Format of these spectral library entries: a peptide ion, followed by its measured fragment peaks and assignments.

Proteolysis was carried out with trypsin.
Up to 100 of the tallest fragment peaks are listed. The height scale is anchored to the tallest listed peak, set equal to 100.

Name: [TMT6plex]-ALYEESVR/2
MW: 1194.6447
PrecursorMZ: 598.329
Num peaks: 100
98.064 2
103.058 2
112.087 3 immonium R-NH3
113.108 2
114.090 2
115.084 3
116.069 6
119.050 2
124.073 2
132.070 3
133.096 2
134.073 2
136.075 37 immonium Y
137.113 2
140.081 2
141.098 4
142.096 15
143.084 2
144.078 5
154.049 2
157.108 4 y1-H2O
158.091 39 y1-NH3
158.128 2
159.077 4
159.085 2
159.111 33 internal SV-CO
159.133 4
172.084 3
173.091 22
173.147 2
175.118 100 y1
175.155 2
176.159 8
181.060 3
186.150 3
187.107 7 internal SV
188.160 18
189.088 3
211.144 2
230.169 37 intact tag
241.080 2 internal EE-H2O
255.143 3
255.161 2
259.094 3 internal EE
272.172 7
273.211 4 a1
301.206 11 b1
345.195 3
346.148 2
361.219 16 y3
387.119 2
387.294 2
391.233 3
414.290 15 b2
416.302 2
452.727 3
480.268 2
490.260 13 y4
549.358 4 a3
565.806 2
567.285 9
577.310 4
577.350 10 b3
589.327 4 precursor-H2O^2
589.798 3
589.821 8 precursor-NH3^2
600.081 3
600.343 3
602.275 2 y5-NH3
619.308 3 y5
678.398 3 a4
679.399 4
706.398 26 b4
726.405 2
761.407 4
762.403 7
782.367 10 y6
805.447 3
807.445 4 a5
832.433 3
832.449 3
835.438 18 b5
879.416 2
894.472 5 a6
895.449 15 y7
904.460 9 b6-H2O
915.486 2
922.467 17 b6
961.480 3
966.493 13
993.542 3 a7
1020.512 5
1021.500 2
1021.538 6 b7
1022.511 5
1037.527 25
1038.524 33
1039.530 40
1042.537 6
1068.517 4
How sure: 99%

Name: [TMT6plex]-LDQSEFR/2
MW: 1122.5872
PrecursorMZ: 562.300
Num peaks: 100
102.054 2 immonium E
103.054 3
112.086 6 immonium R-NH3
115.085 6
116.070 13
120.080 90 immonium F
120.092 1
132.068 3
133.061 11
133.095 4
134.076 4
136.038 3
139.056 2
140.056 1
140.082 1
141.110 1
149.105 2
153.064 2
156.102 1
156.124 2
157.107 3 y1-H2O
157.131 5
158.091 57 y1-NH3
158.134 6
159.076 2
159.091 5
159.134 6
160.142 2
161.138 3
171.076 3
173.149 4
175.118 100 y1
175.155 2
176.158 4
181.060 6
185.102 2
185.127 3
186.089 2
186.151 8
187.127 2
187.139 2
188.102 2 internal QS-CO
188.159 15
189.086 6 internal SE-CO
189.133 2
190.096 23
198.086 4 internal QS-H2O
199.071 5 internal SE-H2O
201.122 2
216.096 5 internal QS
217.081 7 internal SE
226.081 2
227.066 3
229.119 2
230.170 45 intact tag
231.111 6
244.091 4 internal DQ
249.124 2
305.159 11 y2-NH3
315.259 5 a1
322.184 23 y2
327.129 2
343.253 9 b1
434.203 2 y3-NH3
458.279 30 b2
475.305 4
521.235 4 y4-NH3
532.286 2
538.259 4 y4
541.791 3
547.292 2
553.293 6 precursor-H2O^2
553.791 6 precursor-NH3^2
558.344 3 a3
586.337 19 b3
645.374 10 a4
648.305 6 y5-H2O
655.360 6 b4-H2O
666.318 39 y5
673.368 27 b4
756.398 2
764.318 8 y6-NH3
772.403 2
774.415 21 a5
781.344 19 y6
784.403 5 b5-H2O
786.391 3
802.411 50 b5
894.427 14
921.485 7 a6
931.480 2
948.447 4
949.441 9
949.480 7 b6
950.459 11
952.448 3
965.464 13
966.467 45
967.469 54
997.473 2
How sure: 99%

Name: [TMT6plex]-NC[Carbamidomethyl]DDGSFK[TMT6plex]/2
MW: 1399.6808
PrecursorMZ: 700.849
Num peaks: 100
100.097 9
101.097 4
146.138 3
155.044 4
156.120 9
157.130 10
158.128 10
158.147 6
167.048 4
170.046 4
171.124 4
172.069 7
173.147 17
175.119 7
175.128 4
175.142 4
175.158 16
176.158 20
186.153 10
188.158 22
191.118 4
229.170 9
230.059 4
230.169 100 intact tag
231.170 6
231.178 4
273.118 4
273.209 5
287.110 4
344.209 8 b1
359.251 5 y1-NH3
376.273 15 y1
444.258 6
446.109 4
448.294 4
453.207 4
465.749 4
476.246 7 a2
504.245 5 b2
521.277 4
523.340 10 y2
539.302 4
601.350 7
602.252 4 b3-NH3
602.279 5
610.372 6 y3
618.266 4
619.231 4
619.267 43 b3
621.261 5
621.327 4
622.286 6
636.296 4
636.789 4
637.278 4
638.281 5
638.850 9
642.387 4
647.310 4
650.819 4
651.892 5
655.340 13
667.396 50 y4
667.876 4
670.847 22
679.871 7
687.439 5
691.839 4 precursor-H2O^2
691.856 6
692.338 36 precursor-NH3^2
692.391 4
693.894 4
708.361 4
734.291 66 b4
747.323 4
782.419 34 y5
791.328 9 b5
813.423 4
876.436 6
878.350 17 b6
879.306 4
897.451 11 y6
957.526 4
995.412 4
1025.409 12 b7
1044.421 4
1044.441 4
1057.477 7 y7
1058.484 11
1154.513 4
1171.524 14
1171.556 5
1225.531 5
1227.527 5
1228.539 6
1242.558 12
1243.559 43
1244.562 56
1246.563 38
1246.594 4
How sure: 99%

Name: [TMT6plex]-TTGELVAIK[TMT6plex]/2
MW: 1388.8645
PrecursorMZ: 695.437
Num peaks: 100
148.105 3
153.106 2
155.124 7
156.083 2
156.123 2
157.070 2
157.131 11
158.128 14
159.073 4
159.135 2
173.134 2
173.148 10
175.154 19
176.071 2
183.110 2
185.162 3
186.151 9
188.158 24
195.114 2
213.173 2
218.149 2
221.160 3
229.158 3
229.169 4
230.170 100 intact tag
248.181 6
303.221 3 a1
314.132 3
330.268 2
331.216 12 b1
349.231 3
360.194 3
375.273 2
376.274 35 y1
404.270 3 a2
426.237 2
430.298 2
432.262 14 b2
445.256 2
489.288 6 b3
489.359 15 y2
490.285 3
526.324 2
532.240 2
559.389 3
559.405 2
560.394 45 y3
590.337 4
616.383 2
617.881 2
618.326 34 b4
618.374 2
628.861 2
644.358 3
656.421 2
659.298 3
659.390 2
659.462 23 y4
659.488 2
660.477 2
664.419 9
672.916 2
673.371 2
673.429 15
677.421 2
686.429 25 precursor-H2O^2
687.481 2
697.190 2
697.313 2
697.523 2
703.408 3
703.423 3
704.415 5
730.421 2
731.411 42 b5
732.447 2
745.394 3
772.546 18 y5
802.480 7 a6
830.480 40 b6
835.378 2
901.515 35 b7
901.539 3
901.585 4 y6
958.614 16 y7
960.609 4
986.612 2
987.616 2
1005.588 2
1014.605 21 b8
1016.627 2
1032.601 4
1034.613 2
1059.660 23 y8
1160.703 7
1214.711 2
1230.425 2
1231.748 10
1232.741 22
1233.742 25
How sure: 99%